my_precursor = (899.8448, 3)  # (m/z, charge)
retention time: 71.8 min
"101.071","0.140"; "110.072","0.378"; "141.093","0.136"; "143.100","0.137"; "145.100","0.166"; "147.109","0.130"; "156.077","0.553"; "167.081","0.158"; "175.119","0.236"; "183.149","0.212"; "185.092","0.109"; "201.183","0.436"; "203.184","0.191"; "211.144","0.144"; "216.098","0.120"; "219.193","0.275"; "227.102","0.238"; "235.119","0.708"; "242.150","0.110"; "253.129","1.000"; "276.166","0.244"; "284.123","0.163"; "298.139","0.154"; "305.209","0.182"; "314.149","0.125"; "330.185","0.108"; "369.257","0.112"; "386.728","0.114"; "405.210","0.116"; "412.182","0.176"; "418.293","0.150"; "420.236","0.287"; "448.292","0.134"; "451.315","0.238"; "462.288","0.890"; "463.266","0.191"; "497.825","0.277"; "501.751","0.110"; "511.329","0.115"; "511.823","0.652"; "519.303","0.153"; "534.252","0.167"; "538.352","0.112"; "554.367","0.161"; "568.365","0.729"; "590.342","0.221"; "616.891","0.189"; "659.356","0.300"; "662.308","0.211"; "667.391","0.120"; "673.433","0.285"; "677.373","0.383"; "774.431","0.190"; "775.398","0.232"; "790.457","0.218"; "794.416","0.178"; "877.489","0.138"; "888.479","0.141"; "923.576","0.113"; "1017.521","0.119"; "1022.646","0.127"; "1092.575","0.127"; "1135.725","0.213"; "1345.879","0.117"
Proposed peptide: (itraq8)-K(itraq8)GEVLPLPEANFPSFPLPH
Match confidence: 99%
Competing matches: -
Elemental formula: C114[13C]14H197N29[15N]2O32; Error: -0.9 ppm; Explained intensity: 46%; Organism: Homo sapiens; Precursor neutral mass: 2696.513 Da; Residues the ladder does not order: G2-E3, P8-F12, P13-F15, P16-L17
Fragment matches: 110.072 -> Imm-H; 156.077 -> y1; 235.119 -> y2-H2O; 253.129 -> y2; 298.139 -> PEA internal; 305.209 -> whole tag; 369.257 -> b1^2; 412.182 -> PEAN internal; 462.288 -> b3^2; 463.266 -> y4; 511.823 -> b4^2; 568.365 -> b5^2; 616.891 -> b6^2; 673.433 -> b7^2; 794.416 -> y7; 923.576 -> b3; 1022.646 -> b4; 1135.725 -> b5; 1345.879 -> b7

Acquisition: The biological material was derived from Homo sapiens. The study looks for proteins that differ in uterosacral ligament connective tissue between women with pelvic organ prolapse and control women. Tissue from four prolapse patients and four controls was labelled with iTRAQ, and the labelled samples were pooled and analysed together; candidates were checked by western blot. Conditions of this sample: material: uterosacral ligament connective tissue. Proteins were digested with trypsin. The mass spectrometer was Q Exactive.